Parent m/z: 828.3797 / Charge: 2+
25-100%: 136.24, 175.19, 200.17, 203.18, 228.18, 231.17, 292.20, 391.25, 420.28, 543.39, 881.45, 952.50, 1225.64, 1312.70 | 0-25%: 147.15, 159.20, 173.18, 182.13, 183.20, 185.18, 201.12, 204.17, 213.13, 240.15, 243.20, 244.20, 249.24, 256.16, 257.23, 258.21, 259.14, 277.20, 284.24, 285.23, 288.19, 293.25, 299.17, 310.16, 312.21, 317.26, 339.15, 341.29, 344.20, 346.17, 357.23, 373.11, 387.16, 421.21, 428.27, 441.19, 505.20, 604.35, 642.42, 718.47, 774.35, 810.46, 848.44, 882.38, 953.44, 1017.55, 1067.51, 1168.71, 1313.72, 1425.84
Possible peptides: {"TELSGTDAYNVSNER": 0.99}
Modified residues: none
Theoretical neutral mass: 1654.7435 Da
Intensity explained: 42%
Protein match: Restin homolog (LOC100576717, A0A7M7GAZ3)
Residues: 769-783
Observed mass: 1654.745 Da
Specificity: one end was not made by the enzyme
Residues whose order the peaks leave open: T1-E2, S12-E14
Marked peaks:
mz,ion
175.19,y1
505.20,y4
604.35,y5
718.47,y6
881.45,y7
441.19,y7 2+
952.50,y8
1067.51,y9
1168.71,y10
1225.64,y11
1312.70,y12
1425.84,y13
231.17,b2
344.20,b3
213.13,b2-H2O
203.18,a2
136.24,immonium Y
882.38,y7 13C
953.44,y8 13C
1313.72,y12 13C

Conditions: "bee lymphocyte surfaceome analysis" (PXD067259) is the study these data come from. The sample derives from Apis mellifera. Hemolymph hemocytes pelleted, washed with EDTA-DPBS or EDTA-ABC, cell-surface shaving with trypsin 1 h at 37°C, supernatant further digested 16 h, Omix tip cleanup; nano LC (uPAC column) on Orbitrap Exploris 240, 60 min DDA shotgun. The protease here was trypsin. Instrument used: Orbitrap Exploris 240. Fragmentation used: HCD. Fragment tolerance: 0.5 m/z.